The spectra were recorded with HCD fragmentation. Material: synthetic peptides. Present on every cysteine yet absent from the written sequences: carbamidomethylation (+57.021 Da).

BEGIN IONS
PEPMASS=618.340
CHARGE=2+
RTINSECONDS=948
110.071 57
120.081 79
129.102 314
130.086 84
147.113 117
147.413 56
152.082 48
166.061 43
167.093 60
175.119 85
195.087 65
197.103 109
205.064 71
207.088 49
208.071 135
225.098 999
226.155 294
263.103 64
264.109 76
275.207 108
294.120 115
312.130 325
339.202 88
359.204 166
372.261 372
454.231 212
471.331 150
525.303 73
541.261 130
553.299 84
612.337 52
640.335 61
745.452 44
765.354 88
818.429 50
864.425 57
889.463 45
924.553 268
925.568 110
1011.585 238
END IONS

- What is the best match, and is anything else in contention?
  1. SHSPIQDVPKK 0.99

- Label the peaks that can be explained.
  imm(H)	110.071
y1-H2O	129.102
y1-NH3	130.086
y1	147.113
a2	197.103
b2-H2O	207.088
b2	225.098
PK internal	226.155
y2	275.207
b3-H2O	294.120
b3	312.130
PIQ internal	339.202
y3	372.261
PIQD internal	454.231
y4	471.331
PIQDV internal	553.299
b7	765.354
b8	864.425
y8	924.553
y9	1011.585

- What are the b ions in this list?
  b2, b3, b7 and b8.

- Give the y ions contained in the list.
  y1, y2, y3, y4, y8 and y9.